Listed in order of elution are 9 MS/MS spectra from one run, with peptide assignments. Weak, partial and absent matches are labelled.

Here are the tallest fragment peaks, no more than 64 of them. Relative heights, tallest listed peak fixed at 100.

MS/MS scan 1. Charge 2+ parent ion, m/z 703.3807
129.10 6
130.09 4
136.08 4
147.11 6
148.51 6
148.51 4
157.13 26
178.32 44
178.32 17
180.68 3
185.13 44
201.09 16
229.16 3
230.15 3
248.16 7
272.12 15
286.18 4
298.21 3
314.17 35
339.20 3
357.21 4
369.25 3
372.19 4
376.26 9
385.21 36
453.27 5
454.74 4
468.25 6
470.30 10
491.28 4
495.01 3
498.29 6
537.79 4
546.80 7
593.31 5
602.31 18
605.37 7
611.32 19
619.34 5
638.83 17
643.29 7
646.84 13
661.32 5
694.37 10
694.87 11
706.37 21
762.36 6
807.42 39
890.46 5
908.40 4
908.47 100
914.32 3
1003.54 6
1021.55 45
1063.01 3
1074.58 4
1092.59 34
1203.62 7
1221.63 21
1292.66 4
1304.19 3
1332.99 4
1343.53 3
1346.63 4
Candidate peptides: {"LAEALTTSQN[Deamidated]KTK": "99%"}
Annotated peaks:
908.47 y8
1021.55 y9
185.13 b2
807.42 y7
385.21 b4
314.17 b3
1092.59 y10
157.13 a2
1221.63 y11
706.37 y6
611.32 y11 2+
602.31 y5-NH3
201.09 internal AE
272.12 internal AEA
646.84 y12 2+
470.30 a5
376.26 y3
248.16 y2
546.80 y10 2+
1203.62 y11-H2O
498.29 b5
1003.54 y9-H2O
129.10 y1-H2O
147.11 y1
619.34 y5
890.46 y8-H2O
1292.66 y12
286.18 a3
1074.58 y10-H2O
357.21 a4
130.09 y1-NH3
491.28 y4
454.74 y8 2+
537.79 y10-H2O 2+
372.19 internal QN[Deamidated]K
230.15 y2-H2O

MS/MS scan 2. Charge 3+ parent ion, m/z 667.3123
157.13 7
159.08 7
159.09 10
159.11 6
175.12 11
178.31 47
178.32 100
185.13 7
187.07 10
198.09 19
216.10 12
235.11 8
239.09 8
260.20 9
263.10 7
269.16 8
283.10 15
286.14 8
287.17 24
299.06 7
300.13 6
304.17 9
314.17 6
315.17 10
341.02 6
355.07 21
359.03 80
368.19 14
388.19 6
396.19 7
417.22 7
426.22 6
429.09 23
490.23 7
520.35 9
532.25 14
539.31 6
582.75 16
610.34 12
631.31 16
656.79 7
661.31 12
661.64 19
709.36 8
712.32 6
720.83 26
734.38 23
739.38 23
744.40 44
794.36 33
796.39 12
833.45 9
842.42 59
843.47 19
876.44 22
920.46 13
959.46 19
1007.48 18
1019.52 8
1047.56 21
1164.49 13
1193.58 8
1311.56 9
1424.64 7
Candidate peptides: {"QGNIFSC[Carbamidomethyl]SVMHEALHNR": "99%"}
Annotated peaks:
794.36 y13 2+
720.83 y12 2+
739.38 y6
876.44 y7
661.64 prec-NH3 3+
1007.48 y8
283.10 b3-NH3
661.31 prec-H2O 3+
610.34 y5
175.12 y1
1193.58 y10
396.19 b4-NH3
539.31 y4
426.22 y3
314.17 internal EAL
712.32 y12-NH3 2+
300.13 b3

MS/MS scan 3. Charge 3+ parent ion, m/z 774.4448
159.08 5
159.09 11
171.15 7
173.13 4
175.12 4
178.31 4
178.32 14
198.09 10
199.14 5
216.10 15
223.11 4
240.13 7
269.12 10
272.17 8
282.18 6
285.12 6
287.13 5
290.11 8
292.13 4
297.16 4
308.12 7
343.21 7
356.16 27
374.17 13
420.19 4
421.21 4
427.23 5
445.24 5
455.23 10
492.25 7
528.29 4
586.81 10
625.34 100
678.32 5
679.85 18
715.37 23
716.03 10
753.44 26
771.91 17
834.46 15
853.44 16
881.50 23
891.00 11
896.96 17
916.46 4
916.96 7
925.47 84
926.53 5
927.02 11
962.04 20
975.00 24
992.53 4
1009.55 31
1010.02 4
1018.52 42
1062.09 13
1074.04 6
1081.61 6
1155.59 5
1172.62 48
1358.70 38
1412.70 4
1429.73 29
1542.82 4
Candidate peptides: {"VVTVAALGTN[Deamidated]ISIHKDEIGKVR": "80%"}
Annotated peaks:
753.44 b15 2+
962.04 y18 2+
834.46 y15 2+
1062.09 y20 2+
891.00 y16 2+
171.15 a2
1081.61 y9
282.18 b3-H2O
199.14 b2
175.12 y1

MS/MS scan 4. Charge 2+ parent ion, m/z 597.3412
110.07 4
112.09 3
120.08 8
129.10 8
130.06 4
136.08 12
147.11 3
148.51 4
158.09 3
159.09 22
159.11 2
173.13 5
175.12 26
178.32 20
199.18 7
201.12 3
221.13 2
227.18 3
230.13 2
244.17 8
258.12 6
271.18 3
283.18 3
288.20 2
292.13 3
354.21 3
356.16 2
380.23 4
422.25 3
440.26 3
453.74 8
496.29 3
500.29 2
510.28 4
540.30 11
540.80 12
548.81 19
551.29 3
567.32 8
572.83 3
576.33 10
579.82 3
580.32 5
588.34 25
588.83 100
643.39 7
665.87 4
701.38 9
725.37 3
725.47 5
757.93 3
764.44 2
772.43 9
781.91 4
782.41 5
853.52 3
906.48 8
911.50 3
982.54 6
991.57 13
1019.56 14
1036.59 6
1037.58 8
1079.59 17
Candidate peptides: {"PPAREQLNLR": "99%"}
Annotated peaks:
588.83 prec-NH3 2+
175.12 y1
588.34 prec-H2O 2+
548.81 y9 2+
1079.59 y9-NH3
1019.56 b9
991.57 a9
540.80 y9-NH3 2+ 13C
540.30 y9-NH3 2+
772.43 y6
453.74 b8 2+
906.48 b8
643.39 y5
982.54 y8-NH3
510.28 b9 2+
271.18 y2-NH3
112.09 immonium R-NH3
551.29 b5
422.25 b4
158.09 y1-NH3
911.50 y7-NH3
500.29 y8 2+
288.20 y2

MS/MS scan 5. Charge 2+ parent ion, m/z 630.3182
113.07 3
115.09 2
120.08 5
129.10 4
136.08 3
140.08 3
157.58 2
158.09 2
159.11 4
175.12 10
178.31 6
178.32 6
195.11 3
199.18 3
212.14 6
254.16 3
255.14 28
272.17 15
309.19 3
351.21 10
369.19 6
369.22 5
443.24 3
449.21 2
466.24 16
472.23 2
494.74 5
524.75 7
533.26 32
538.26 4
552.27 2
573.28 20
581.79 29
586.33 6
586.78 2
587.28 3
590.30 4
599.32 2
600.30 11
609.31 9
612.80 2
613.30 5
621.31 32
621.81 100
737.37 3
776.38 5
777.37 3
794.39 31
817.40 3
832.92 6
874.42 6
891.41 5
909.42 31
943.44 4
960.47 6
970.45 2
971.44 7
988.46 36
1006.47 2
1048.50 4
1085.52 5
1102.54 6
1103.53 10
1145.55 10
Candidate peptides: {"PPRDGFFGNPR": "99%"}
Annotated peaks:
621.81 prec-NH3 2+
988.46 b9
621.31 prec-H2O 2+
533.26 y9 2+
794.39 y7
909.42 y8
581.79 y10 2+
255.14 y2-NH3
573.28 y5-NH3
466.24 b4
272.17 y2
1145.55 y10-NH3
175.12 y1
351.21 b3
971.44 b9-NH3
524.75 y9-NH3 2+
369.19 y6 2+
960.47 a9
874.42 b8
494.74 b9 2+
1085.52 b10
891.41 y8-H2O
120.08 immonium F
1048.50 y9-NH3
590.30 y5
443.24 y4
737.37 y6
817.40 b7
195.11 b2
254.16 y2-H2O
777.37 y7-NH3
449.21 b4-NH3
158.09 y1-NH3
970.45 b9-H2O

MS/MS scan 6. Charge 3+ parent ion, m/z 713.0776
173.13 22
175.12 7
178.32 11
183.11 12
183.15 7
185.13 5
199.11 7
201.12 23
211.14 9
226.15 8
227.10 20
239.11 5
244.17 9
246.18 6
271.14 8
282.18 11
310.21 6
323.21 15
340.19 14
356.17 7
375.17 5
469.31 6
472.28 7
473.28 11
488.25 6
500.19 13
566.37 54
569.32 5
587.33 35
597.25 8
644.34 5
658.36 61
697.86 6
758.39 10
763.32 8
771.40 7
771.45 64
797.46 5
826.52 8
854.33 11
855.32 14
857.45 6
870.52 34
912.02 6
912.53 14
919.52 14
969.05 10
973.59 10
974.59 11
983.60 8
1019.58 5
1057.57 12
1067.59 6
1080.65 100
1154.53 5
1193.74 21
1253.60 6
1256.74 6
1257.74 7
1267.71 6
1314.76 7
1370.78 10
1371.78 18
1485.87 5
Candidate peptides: no confident match

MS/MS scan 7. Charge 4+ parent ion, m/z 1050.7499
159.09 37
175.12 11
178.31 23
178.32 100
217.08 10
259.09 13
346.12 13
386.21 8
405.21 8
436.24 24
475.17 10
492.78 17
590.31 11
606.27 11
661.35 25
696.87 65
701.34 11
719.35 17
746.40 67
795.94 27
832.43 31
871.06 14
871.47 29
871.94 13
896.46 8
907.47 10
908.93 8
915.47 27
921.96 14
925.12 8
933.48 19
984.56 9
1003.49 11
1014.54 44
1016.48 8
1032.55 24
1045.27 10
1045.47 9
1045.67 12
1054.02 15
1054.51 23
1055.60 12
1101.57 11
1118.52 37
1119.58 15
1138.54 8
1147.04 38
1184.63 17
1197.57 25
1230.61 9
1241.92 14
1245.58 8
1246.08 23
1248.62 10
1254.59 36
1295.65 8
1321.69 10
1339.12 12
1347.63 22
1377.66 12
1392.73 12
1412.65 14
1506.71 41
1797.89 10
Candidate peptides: {"YFAHSILTVSEEEWNTGETYTC[Trioxidation]VVAHEALPNRVTER": "85%"}
Annotated peaks:
746.40 y13 2+
696.87 y12 2+
1014.54 b9-H2O
1506.71 b13
1147.04 y20 2+
159.09 immonium W
1254.59 y22 2+
832.43 b7
871.47 y7
795.94 y14 2+
915.47 b8-H2O
661.35 y11 2+
1197.57 y21 2+
436.24 y7 2+
1032.55 b9
1246.08 y22-NH3 2+
1054.51 y18 2+ 13C
1347.63 y23 2+
933.48 b8
1184.63 y10
719.35 b6
492.78 y8 2+
1119.58 b10
1054.02 y18 2+
921.96 y16 2+
259.09 internal EE
346.12 internal SEE
1055.60 y9
1377.66 b12
1339.12 y23-NH3 2+
1392.73 y12
701.34 b6-H2O
1003.49 y17 2+
606.27 b5
1101.57 b10-H2O
175.12 y1
1321.69 y11
475.17 internal SEEE
1248.62 b11
217.08 internal SE
1230.61 b11-H2O
984.56 y8
1245.58 y22-H2O 2+
1138.54 y20-NH3 2+
405.21 y3

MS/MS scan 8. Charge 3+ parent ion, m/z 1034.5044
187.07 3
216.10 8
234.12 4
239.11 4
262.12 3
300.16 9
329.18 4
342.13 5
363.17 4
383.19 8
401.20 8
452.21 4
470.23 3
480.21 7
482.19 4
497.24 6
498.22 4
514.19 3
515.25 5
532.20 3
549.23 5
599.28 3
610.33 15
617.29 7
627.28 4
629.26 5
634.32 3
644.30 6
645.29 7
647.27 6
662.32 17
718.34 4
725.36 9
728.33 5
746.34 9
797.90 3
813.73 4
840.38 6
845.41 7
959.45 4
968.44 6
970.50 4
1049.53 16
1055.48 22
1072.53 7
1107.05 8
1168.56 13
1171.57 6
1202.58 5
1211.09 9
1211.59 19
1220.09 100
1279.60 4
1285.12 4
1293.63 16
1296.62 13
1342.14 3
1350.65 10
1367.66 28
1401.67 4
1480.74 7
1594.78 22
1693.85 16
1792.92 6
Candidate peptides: {"AN[Deamidated]LTNFPENGTFVVNIAQLSQDDSGRYK at M+2": "90%"}
Annotated peaks:
1367.66 y12
1055.48 y9
1594.78 y14
1211.59 y22-NH3 2+ 13C
662.32 b6
1049.53 y19 2+
1693.85 y15
610.33 y5
1168.56 y10
1296.62 y11
725.36 y6
1211.09 y22-NH3 2+
300.16 b3
383.19 b4-H2O
401.20 b4
216.10 internal TN
1480.74 y13
645.29 b6-NH3
497.24 b5-H2O
644.30 b6-H2O
968.44 y8
1792.92 y16
840.38 y7
515.25 b5
498.22 b5-NH3
234.12 internal NF-CO
970.50 y17 2+
363.17 internal TNF
1279.60 y11-NH3
329.18 internal LTN
187.07 b2
262.12 internal NF
634.32 a6
797.90 y14 2+

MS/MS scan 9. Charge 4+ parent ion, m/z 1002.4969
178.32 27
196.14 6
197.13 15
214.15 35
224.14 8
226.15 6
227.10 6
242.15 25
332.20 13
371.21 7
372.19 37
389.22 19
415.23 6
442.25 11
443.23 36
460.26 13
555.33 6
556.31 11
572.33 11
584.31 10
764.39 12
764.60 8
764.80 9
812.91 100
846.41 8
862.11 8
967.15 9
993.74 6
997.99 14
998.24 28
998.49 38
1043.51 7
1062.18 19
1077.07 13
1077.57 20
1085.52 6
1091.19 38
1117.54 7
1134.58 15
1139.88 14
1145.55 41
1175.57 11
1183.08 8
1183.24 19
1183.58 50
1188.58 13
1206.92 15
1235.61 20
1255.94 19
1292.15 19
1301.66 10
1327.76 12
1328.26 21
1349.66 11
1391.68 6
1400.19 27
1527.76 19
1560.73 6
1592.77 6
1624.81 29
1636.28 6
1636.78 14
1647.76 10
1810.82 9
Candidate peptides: {"QLFALYSGNDVTDISDDRFPKPPEIAN[Ammonia-loss]GYVEHLFR": "70%"}
Annotated peaks:
812.91 y14 2+
1183.58 b21-NH3 2+
1145.55 y30 3+
998.49 prec-NH3 4+ 13C
1091.19 y29 3+
372.19 b3-NH3
443.23 b4-NH3
214.15 a2
998.24 prec-NH3 4+
1400.19 y24 2+
242.15 b2
1235.61 y21 2+
1077.57 y18 2+ 13C
389.22 b3
1255.94 y33 3+
1183.24 y31 3+
1062.18 y28 3+
1527.76 y13
1292.15 y22 2+
1134.58 y19 2+
1206.92 y32 3+
1636.78 y29 2+ 13C
997.99 prec-H2O 4+
1077.07 y18 2+
332.20 internal LFA
1188.58 y10
460.26 b4
764.39 y13 2+
1349.66 y23 2+
556.31 b5-NH3
442.25 b4-H2O
572.33 y4
1301.66 y11
224.14 b2-H2O
1183.08 b21-H2O 2+
371.21 b3-H2O
1117.54 y9
1592.77 y28 2+
1391.68 y24-NH3 2+
227.10 internal PE
226.15 internal PK
1636.28 y29 2+
555.33 b5-H2O

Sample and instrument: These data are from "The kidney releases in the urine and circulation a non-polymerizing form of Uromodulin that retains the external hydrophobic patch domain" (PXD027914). The sample originates from Homo sapiens. Sample details: method: Orbitrap Fusion Lumos, trypsin digest, EThcD. Protease used: trypsin. Note that fragmentation was by HCD.